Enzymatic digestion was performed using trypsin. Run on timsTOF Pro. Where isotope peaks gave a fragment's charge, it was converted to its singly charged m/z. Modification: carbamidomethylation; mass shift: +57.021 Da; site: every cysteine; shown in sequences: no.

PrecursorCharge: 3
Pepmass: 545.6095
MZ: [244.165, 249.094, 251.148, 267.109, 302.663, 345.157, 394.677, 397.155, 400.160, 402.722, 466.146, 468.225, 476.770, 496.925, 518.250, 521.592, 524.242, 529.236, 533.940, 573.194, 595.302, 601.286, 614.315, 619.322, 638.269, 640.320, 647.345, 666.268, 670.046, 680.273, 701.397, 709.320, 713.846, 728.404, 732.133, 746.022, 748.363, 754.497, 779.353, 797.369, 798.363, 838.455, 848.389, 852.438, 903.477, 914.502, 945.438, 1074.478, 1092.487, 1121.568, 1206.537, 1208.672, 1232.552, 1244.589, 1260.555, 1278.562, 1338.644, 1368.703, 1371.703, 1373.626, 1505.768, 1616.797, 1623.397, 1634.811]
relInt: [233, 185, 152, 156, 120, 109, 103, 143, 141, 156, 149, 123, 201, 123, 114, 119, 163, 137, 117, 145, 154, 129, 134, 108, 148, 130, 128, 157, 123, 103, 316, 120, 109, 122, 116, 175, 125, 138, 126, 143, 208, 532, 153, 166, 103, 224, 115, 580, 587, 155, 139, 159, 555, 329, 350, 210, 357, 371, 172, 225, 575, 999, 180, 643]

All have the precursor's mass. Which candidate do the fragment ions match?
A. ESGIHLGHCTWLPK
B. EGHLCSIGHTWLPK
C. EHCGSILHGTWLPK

Chosen: C (EHCGSILHGTWLPK).

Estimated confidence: confident
Assignments:
mz,ion
244.165,y2
249.094,b2-H2O
267.109,b2
345.157,GTW internal
466.146,b4-H2O
666.268,b6-H2O
701.397,y6
779.353,b7-H2O
797.369,b7
838.455,y7
1074.478,b10-H2O
1092.487,b10
1208.672,y11
1260.555,b11-H2O
1278.562,b11
1368.703,y12
1373.626,b12-H2O
1505.768,y13
1634.811,p